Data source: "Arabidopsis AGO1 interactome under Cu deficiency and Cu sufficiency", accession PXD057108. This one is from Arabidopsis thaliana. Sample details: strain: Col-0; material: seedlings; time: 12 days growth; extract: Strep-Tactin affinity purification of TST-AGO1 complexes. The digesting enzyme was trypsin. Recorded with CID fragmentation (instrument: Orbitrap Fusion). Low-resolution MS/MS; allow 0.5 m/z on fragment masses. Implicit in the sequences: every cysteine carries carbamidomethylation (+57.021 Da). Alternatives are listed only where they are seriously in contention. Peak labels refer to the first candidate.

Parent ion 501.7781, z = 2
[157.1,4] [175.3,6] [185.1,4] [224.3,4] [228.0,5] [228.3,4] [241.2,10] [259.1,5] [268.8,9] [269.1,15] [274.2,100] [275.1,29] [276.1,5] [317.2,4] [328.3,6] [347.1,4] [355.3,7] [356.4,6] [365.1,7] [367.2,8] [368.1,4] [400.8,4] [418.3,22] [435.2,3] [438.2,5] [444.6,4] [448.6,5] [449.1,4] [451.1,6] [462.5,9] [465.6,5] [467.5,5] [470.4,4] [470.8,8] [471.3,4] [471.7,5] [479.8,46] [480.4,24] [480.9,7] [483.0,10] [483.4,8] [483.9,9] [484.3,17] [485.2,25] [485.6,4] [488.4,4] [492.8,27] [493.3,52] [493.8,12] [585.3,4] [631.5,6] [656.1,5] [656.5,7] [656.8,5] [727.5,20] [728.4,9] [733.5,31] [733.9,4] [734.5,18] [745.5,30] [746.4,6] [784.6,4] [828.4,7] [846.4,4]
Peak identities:
m/z 175.3: y1
m/z 418.3: y4
m/z 631.5: y6
m/z 745.5: y7
m/z 585.3: b5
m/z 656.5: b6
m/z 727.5: b7
m/z 828.4: b8
m/z 157.1: y1-H2O
m/z 241.2: b2-NH3
m/z 355.3: b3-NH3
m/z 492.8: parent-H2O++
m/z 728.4: b7 13C
m/z 746.4: y7 13C
Best match: TRNNVAATR (confident, 99%)
Calculated monoisotopic mass: 1001.5366 Da; Precursor error: +5.0 ppm; Share of listed intensity explained: 22%; Bond coverage: 6 of 8